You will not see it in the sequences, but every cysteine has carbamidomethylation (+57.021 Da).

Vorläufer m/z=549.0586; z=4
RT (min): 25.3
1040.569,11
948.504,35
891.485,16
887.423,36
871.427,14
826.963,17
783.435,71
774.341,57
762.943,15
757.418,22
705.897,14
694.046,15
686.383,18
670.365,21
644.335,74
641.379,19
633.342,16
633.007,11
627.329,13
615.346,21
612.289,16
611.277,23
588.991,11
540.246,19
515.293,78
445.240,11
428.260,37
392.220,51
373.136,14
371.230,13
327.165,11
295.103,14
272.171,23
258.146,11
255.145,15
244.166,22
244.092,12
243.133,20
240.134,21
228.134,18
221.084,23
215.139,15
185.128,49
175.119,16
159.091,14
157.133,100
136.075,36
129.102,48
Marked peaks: 244.166: y2, 445.240: y4, 615.346: y6, 686.383: y7, 392.220: y8++, 641.379: y12++, 826.963: y15++, 891.485: y16++, 948.504: y17++, 670.365: y18+++, 694.046: y19+++, 185.128: b2, 1040.569: b9, 705.897: b12++, 129.102: y1-H2O, 157.133: a2, 215.139: int(EL-CO), 228.134: int(LN), 240.134: int(EK-H2O), 243.133: int(EL), 244.092: int(NE), 258.146: int(EK), 371.230: int(LEK), 373.136: int(NEE)
Likeliest peptide: IALNEELEKIEKPAGISNPK (prob. 0.99)
Molecular formula: C97H165N25O32 | Calculated mass: 2192.2052 Da | Mass error: +0.0 ppm | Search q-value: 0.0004 | Measured neutral mass: 2192.205 Da | Stretches of unproven order: E6-E8, I10-K12, G15-I16, S17-N18, P19-K20
Likely also present: AHSVTDYLIESGVPR, charge 3, m/z 548.62; its peaks: 175.119: y1, 272.171: y2, 428.260: y4, 515.293: y5, 611.277: b6, 644.335: y6, 757.418: y7, 774.341: b7, 887.423: b8

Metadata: Conditions of this sample: material: biological traces on historical clothing; extract: SDS-PAGE single band, trypsin digest. Proteins were subjected to digestion with trypsin. Data acquired on Orbitrap Astral.